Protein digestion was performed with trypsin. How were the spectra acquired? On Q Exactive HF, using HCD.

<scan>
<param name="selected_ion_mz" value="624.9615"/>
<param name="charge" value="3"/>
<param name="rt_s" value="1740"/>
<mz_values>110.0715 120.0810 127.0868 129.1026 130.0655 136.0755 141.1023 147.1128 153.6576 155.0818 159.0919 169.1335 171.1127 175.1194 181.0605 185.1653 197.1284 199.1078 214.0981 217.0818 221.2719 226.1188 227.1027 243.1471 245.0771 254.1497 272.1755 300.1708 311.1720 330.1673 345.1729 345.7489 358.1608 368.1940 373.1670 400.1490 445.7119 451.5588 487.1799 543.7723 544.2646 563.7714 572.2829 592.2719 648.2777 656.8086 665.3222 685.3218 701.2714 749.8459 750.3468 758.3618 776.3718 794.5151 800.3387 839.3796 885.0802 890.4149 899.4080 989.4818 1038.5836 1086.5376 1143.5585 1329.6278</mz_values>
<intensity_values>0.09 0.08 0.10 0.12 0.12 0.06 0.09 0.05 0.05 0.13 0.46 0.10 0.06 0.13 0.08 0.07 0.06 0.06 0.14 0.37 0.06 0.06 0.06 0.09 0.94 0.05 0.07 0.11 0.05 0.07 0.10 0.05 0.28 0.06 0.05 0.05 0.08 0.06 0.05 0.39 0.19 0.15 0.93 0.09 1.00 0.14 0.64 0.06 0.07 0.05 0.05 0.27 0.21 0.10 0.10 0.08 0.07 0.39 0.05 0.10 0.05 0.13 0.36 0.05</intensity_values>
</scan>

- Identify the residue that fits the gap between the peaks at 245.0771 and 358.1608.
  For a gap of 113.0837, the match is leucine or isoleucine (L/I), with residue mass 113.0841.

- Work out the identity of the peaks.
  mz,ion
127.0868,GP-CO internal
155.0818,GP internal
159.0919,immonium W
169.1335,PV-CO internal
175.1194,y1
197.1284,PV internal
217.0818,a2
243.1471,NK internal
245.0771,b2
254.1497,GPV internal
272.1755,IW-CO internal
300.1708,IW internal
311.1720,PVN internal
330.1673,a3
345.1729,WW-CO internal
358.1608,b3
368.1940,GPVN internal
373.1670,WW internal
445.7119,y7 2+
543.7723,y9 2+
563.7714,y10-NH3 2+
572.2829,y10 2+
648.2777,y5
656.8086,y11-NH3 2+
665.3222,y11 2+
749.8459,y12-NH3 2+
750.3468,y12-NH3 2+ iso1
758.3618,y12 2+
776.3718,y6
890.4149,y7
989.4818,y8
1086.5376,y9
1143.5585,y10
1329.6278,y11

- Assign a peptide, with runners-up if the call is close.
  DEIWWGPVNKPC[Carbamidomethyl]SER (confidence 0.99)

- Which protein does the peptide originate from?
  Phosphoenolpyruvate carboxykinase (ATP) (PCK1, P10963), residues 85 to 99.

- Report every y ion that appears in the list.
  y1, y5, y6, y7, y8, y9, y10, y11 and y12.

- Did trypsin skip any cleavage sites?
  Missed cleavages: none.